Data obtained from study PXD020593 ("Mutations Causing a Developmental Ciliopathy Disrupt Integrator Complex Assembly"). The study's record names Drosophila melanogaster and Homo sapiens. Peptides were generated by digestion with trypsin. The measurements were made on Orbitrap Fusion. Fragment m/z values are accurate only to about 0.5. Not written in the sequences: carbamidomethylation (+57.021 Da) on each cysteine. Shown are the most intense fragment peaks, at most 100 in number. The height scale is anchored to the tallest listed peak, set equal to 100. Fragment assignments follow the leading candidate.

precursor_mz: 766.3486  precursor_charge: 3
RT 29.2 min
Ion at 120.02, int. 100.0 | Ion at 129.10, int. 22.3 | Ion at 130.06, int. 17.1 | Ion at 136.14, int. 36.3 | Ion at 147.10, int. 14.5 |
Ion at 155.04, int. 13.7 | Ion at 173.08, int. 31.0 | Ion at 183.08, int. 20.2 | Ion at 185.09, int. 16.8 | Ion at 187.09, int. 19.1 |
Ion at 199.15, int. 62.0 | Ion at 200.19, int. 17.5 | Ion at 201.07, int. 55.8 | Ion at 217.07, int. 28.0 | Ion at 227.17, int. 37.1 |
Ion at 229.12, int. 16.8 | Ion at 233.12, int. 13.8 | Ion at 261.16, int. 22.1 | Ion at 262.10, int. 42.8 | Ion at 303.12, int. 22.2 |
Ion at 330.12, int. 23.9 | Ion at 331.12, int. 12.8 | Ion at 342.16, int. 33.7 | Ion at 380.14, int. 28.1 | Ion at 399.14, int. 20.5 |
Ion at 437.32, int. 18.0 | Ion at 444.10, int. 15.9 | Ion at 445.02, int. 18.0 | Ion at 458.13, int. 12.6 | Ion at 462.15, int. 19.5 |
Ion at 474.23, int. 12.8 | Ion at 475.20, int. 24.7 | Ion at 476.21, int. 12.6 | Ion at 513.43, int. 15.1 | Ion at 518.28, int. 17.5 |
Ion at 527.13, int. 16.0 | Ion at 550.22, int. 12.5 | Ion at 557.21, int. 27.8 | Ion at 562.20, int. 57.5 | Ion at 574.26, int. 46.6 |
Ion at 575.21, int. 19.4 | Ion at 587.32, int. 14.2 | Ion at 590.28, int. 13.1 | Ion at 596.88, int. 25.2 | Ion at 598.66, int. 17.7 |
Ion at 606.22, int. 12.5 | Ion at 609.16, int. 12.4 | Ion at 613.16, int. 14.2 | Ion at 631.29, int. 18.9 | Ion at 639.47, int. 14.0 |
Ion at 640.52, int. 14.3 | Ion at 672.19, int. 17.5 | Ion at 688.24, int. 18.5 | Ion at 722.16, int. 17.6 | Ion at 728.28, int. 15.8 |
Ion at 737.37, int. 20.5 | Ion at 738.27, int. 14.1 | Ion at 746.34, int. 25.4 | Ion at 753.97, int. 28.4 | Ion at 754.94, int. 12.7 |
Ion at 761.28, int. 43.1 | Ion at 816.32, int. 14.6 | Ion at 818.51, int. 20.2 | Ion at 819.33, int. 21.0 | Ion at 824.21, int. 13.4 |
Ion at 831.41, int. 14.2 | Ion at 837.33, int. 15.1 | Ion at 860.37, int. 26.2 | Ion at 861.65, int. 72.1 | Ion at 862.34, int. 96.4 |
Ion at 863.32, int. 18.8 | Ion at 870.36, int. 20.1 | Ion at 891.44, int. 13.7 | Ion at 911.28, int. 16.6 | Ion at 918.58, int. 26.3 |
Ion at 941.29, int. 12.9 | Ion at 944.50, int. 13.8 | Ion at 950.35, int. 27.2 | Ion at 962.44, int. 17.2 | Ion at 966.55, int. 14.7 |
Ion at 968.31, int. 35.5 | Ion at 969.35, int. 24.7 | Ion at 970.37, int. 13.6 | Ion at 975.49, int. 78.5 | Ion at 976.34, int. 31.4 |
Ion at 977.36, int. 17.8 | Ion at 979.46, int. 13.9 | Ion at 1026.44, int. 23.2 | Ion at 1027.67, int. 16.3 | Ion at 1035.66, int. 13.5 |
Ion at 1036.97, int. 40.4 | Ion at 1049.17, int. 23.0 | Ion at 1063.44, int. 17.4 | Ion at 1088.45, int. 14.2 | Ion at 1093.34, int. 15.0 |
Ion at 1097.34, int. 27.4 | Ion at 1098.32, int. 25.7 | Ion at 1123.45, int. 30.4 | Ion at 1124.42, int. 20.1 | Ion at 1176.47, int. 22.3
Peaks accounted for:
ion	m/z
F immonium	120.02
Y immonium	136.14
y1	147.10
a2	173.08
b2	201.07
y2	303.12
b3-H2O	330.12
b4-H2O	444.10
b4	462.15
y4	475.20
b5-H2O	557.21
y5	590.28
y11++	598.66
y12++	672.19
y6 or b13++	737.37
y13++	753.97
y14++	818.51
y7	824.21
y15++	862.34
y8	911.28
y16++	918.58
y9-H2O	950.35
y9	968.31
y9 isotope	969.35
y17++	975.49
y18++	1049.17
y10	1097.34
Likeliest peptide: EAFNISEYFVEGSSFDGDRK
Match confidence: very strong, 99%
Elemental formula: C102H145N25O36
Calculated mass: 2296.0284 Da
Intensity explained: 35%
Bond coverage: 16 of 19
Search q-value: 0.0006
Taxon: Drosophila melanogaster
Measured neutral mass: 2296.024 Da
Order not fixed by the main ion series: E1-A2, S14-F15, G17-D18